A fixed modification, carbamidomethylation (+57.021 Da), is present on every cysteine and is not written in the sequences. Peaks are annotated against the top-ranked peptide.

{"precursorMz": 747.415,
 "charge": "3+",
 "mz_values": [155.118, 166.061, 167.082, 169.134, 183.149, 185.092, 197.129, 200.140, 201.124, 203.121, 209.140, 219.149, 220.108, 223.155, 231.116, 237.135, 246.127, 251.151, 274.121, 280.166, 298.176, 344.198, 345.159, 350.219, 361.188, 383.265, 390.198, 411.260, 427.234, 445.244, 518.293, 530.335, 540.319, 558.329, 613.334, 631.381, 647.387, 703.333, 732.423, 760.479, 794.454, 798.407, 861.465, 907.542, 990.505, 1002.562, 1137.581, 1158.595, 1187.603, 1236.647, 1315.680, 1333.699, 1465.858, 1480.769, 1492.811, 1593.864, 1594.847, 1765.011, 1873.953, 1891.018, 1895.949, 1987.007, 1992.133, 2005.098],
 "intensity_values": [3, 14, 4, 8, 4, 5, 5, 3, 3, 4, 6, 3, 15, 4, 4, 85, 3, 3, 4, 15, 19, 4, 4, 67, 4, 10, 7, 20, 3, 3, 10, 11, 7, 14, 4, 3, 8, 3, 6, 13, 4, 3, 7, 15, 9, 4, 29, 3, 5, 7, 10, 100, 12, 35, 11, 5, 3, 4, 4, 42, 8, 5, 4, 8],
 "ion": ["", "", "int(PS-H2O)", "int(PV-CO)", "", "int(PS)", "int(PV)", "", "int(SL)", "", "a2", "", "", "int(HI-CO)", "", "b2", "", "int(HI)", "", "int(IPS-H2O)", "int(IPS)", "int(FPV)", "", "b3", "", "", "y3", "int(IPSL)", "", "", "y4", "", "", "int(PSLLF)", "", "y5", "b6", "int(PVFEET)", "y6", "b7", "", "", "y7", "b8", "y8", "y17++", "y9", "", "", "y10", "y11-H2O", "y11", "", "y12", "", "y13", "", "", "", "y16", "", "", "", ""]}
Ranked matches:
- VHIPSLLFPVFEETIKNEK (99%)
Modifications: none
Chemical formula: C106H166N24O29
Theoretical neutral mass: 2239.2253 Da
Explained intensity: 76%
Backbone bonds with an ion: 13 of 18
Protein match: Phytanoyl-CoA dioxygenase (NEMVEDRAFT_v1g238707, A7RJA0)
Position in protein: 119-137
Neutral mass: 2239.223 Da
Order taken from the database: V1-H2, P4-L6, N17-K19

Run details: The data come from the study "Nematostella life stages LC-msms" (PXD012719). The sample was taken from Nematostella vectensis. The protease used was trypsin. Instrument of acquisition: Q Exactive. Fragment m/z values are singly charged equivalents where a charge could be assigned, and as recorded otherwise.